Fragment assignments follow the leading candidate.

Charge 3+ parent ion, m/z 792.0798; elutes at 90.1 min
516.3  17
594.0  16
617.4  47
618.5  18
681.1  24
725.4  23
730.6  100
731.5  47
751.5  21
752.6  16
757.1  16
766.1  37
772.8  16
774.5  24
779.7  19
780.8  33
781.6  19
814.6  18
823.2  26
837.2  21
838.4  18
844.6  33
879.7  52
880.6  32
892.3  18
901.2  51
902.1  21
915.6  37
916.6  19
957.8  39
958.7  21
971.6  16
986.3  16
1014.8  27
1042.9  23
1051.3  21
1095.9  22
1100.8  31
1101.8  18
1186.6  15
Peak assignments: 516.3 -> y(4), 617.4 -> y(5), 844.6 -> y(7), 915.6 -> y(8), 1014.8 -> y(9), 837.2 -> y(14)++, 901.2 -> y(15)++, 957.8 -> y(16)++, 1095.9 -> y(18)++, 681.1 -> b(11)++, 766.1 -> b(13)++, 823.2 -> b(14)++, 879.7 -> b(15)++, 1051.3 -> b(18)++, 1100.8 -> b(19)++, 757.1 -> b(13)-H2O++, 730.6 -> y(6) or b(12)++, 618.5 -> y(5) isotope, 916.6 -> y(8) isotope
Rank 1: LAYLLQQTDEYVANLTELVR and a sodium ion in place of a proton (+21.982 Da), position not fixed by the fragments (0.90)

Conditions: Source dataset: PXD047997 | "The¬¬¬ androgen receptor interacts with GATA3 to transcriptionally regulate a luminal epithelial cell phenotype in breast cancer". This one is from Homo sapiens. The sample: material: breast cancer cell line chromatin; extract: chromatin immunoprecipitation (RIME). Proteins were proteolysed with trypsin. The instrument in this experiment was LTQ Orbitrap Velos; ions were fragmented by CID. The fragment scans are low resolution (about ±0.5 m/z).